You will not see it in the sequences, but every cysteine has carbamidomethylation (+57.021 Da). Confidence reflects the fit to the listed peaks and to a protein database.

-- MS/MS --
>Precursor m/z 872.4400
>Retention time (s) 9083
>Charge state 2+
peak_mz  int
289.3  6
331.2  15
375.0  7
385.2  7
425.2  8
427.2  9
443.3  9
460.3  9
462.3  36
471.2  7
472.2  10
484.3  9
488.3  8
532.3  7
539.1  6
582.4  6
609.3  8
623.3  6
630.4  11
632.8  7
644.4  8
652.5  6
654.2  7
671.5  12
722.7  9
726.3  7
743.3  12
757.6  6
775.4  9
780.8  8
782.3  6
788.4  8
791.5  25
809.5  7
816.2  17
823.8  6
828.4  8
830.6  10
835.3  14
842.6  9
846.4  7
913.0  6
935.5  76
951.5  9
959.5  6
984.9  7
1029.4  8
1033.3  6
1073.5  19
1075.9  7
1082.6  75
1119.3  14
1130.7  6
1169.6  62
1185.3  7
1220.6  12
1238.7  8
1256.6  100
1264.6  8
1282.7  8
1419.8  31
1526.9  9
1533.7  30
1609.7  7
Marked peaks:
y3	331.2
a4	460.3
y4	462.3
b4-NH3	471.2
b4	488.3
y7	791.5
b7	809.5
y15²⁺	816.2
y9	935.5
y10	1082.6
y11 or b11	1169.6
y12-H2O	1238.7
y12	1256.6
b12-H2O	1264.6
b12	1282.7
y13	1419.8
y14	1533.7
Rank 1: LPNYSSFGSESIMLAK
ID confidence: very high
Chemical formula: C78H122N18O25S | Theoretical neutral mass: 1742.8549 Da | Precursor error: +6.0 ppm | Intensity explained: 57% | Cleavages seen: 9 of 15 | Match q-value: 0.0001 | Order not shown by the fragments: G8-S9, E10-I12, L14-K16

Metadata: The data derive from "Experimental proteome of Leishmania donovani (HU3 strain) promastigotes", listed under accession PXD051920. Organism: Leishmania donovani. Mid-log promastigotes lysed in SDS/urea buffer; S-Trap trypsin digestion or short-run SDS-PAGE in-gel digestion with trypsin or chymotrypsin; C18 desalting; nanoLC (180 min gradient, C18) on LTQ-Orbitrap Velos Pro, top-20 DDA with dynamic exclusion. Conditions of this sample: strain: HU3; material: promastigote cells; time: mid-logarithmic growth phase; medium: RPMI with 10% fetal bovine serum and hemin. Proteins were subjected to digestion with trypsin. Mass spectrometer used: LTQ Orbitrap Velos. Fragment m/z values are accurate only to about 0.5.